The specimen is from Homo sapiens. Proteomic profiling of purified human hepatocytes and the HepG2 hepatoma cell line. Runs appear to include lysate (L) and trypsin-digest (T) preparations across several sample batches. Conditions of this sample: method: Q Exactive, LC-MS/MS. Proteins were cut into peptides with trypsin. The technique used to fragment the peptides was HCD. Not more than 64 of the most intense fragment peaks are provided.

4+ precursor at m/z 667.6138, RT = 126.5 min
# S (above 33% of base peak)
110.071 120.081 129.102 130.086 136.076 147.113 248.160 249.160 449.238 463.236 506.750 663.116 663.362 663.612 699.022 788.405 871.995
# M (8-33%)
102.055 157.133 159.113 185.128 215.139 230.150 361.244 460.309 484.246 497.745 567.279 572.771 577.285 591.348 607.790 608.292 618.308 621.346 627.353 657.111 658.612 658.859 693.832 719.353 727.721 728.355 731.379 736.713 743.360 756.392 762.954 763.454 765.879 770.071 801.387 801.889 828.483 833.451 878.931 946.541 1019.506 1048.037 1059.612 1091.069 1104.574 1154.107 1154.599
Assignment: FNRALADHSMAQTPRLIDGIVLTK [very likely, 90%]
Modifications: none; Calculated mass: 2666.4326 Da; Mass error: -2.5 ppm; Intensity explained: 68%; Bonds covered: 10 of 23; Protein match: Signal recognition particle receptor subunit alpha (SRPRA, P08240); Neutral mass: 2666.426 Da
Fragment assignments: 110.071 (immonium H); 120.081 (immonium F); 129.102 (y1-H2O); 130.086 (y1-NH3); 147.113 (y1); 157.133 (internal-AL-CO); 185.128 (internal-AL); 215.139 (internal-LT); 230.150 (y2-H2O); 248.160 (y2); 361.244 (y3); 460.309 (y4); 463.236 (b8 2+); 497.745 (b9-H2O 2+); 506.750 (b9 2+); 607.790 (b11 2+); 608.292 (b11 2+ 13C); 627.353 (y17 3+); 663.116 (precursor-H2O 4+); 663.362 (precursor-NH3 4+); 663.612 (precursor-NH3 4+ 13C); 699.022 (b19 3+); 736.713 (b20 3+); 762.954 (y14 2+); 763.454 (y14 2+ 13C); 788.405 (b7); 828.483 (y15 2+); 871.995 (y16 2+); 1048.037 (b19 2+); 1104.574 (b20 2+); 1154.107 (b21 2+); 1154.599 (b21 2+ 13C)